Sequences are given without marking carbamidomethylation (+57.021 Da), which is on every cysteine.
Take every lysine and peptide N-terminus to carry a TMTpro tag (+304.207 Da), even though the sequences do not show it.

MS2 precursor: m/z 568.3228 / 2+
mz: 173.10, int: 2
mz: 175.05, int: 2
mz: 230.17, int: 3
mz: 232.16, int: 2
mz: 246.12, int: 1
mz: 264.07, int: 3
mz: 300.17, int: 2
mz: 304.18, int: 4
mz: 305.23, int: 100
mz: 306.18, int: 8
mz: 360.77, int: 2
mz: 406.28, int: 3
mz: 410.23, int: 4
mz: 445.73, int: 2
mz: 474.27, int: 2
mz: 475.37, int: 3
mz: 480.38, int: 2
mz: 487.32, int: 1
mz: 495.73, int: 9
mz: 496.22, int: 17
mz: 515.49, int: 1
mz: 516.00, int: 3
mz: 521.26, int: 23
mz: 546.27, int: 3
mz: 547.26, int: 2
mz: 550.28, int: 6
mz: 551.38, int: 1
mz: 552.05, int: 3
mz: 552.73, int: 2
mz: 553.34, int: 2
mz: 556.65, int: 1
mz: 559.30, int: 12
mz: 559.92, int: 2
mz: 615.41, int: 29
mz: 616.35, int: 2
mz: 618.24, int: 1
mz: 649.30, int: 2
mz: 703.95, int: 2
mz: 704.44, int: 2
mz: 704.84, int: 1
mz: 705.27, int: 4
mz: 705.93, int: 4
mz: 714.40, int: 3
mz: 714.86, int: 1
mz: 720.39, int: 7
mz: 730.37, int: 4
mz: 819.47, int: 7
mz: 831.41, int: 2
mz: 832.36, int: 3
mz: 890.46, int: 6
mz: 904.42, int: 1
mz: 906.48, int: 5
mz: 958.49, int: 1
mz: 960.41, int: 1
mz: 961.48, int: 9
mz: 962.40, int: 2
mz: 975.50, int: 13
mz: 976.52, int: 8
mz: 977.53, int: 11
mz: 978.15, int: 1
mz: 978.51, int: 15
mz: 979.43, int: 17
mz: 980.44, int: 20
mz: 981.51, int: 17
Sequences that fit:
1. TDGAAVAAR, 99%
Elemental formula: C41[13C]7H83N13[15N]2O16
Calculated mass: 1134.6318 Da
Precursor error: -0.6 ppm
Observed mass: 1134.631 Da
Residues whose order the peaks leave open: G3-A4
Explained peaks: 246.12 y2, 406.28 b1, 521.26 b2, 550.28 a3, 559.30 prec-18(2+), 615.41 y7, 616.35 y7 13C, 649.30 b4, 720.39 b5, 730.37 y8, 819.47 b6, 890.46 b7, 961.48 b8, 962.40 b8 13C

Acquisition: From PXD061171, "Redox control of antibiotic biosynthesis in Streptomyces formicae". In terms of species, the sample is from Streptomyces formicae. Sample details: material: whole-cell biomass; medium: SFM agar; time: 5 days growth. Enzyme: trypsin. Spectra from Orbitrap Eclipse, fragmentation method CID. The fragment scans are low resolution (about ±0.5 m/z).